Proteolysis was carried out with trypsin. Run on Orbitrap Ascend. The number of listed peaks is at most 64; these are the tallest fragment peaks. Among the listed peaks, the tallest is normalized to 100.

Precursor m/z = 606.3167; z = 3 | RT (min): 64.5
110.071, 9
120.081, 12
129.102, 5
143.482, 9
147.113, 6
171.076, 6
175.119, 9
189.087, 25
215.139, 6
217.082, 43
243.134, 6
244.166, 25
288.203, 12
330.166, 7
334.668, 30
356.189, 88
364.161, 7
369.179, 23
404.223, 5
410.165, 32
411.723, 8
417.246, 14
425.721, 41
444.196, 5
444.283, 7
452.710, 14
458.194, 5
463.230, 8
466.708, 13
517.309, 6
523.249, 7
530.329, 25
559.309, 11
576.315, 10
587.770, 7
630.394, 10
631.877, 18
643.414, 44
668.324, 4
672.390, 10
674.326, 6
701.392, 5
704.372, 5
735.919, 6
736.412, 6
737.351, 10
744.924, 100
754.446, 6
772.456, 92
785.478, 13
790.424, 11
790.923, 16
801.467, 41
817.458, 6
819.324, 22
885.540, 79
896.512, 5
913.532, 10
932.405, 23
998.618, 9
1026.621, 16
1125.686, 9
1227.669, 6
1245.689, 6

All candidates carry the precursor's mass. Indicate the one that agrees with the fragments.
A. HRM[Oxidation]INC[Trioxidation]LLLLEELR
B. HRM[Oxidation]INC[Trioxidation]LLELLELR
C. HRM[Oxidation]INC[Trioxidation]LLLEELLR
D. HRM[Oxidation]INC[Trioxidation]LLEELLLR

B fits best.

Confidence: fairly high
Assignments: y1+ at 175.12 | y2+ at 288.20 | y3+ at 417.25 | y4+ at 530.33 | y5+ at 643.41 | y6+ at 772.46 | y7+ at 885.54 | y8+ at 998.62 | b5+ at 668.32 | b5++ at 334.67 | b6+ at 819.32 | b6++ at 410.17 | b7+ at 932.41 | b7++ at 466.71 | b8++ at 523.25 | b9++ at 587.77 | y6-H2O+ at 754.45 | b7-NH3++ at 458.19 | H immonium at 110.07